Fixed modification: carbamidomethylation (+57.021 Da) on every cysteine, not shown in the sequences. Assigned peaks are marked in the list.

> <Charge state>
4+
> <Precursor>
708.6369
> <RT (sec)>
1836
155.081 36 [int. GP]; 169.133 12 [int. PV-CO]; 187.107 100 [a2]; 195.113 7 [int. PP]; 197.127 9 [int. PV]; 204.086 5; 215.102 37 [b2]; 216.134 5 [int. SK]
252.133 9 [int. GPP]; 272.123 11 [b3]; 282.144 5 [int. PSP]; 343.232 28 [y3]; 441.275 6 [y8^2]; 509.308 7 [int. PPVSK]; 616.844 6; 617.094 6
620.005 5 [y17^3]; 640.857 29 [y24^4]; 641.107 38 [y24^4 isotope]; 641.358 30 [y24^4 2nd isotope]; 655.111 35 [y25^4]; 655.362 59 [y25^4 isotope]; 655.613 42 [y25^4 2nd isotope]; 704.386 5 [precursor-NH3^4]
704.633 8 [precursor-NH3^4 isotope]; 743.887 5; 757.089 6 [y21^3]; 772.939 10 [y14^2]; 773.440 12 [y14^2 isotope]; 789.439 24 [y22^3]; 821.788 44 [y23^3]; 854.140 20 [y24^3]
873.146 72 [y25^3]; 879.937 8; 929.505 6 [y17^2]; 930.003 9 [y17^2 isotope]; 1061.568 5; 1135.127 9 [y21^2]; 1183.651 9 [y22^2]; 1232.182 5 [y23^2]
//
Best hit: DVGPPPPVSKPSEPRPSPEPQISIPVK (strong, 90%)
Mods: none
Calculated monoisotopic mass: 2830.5229 Da
Mass error: -1.6 ppm
Bond coverage: 9 of 26
Measured neutral mass: 2830.518 Da

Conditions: Proteins digested either in solution (ISD) or by protein aggregation capture (PAC); optional plasma pretreatments coded SMSC and RPR; LC-MS/MS proteomics. Enzyme: trypsin. Method used for fragmentation: HCD.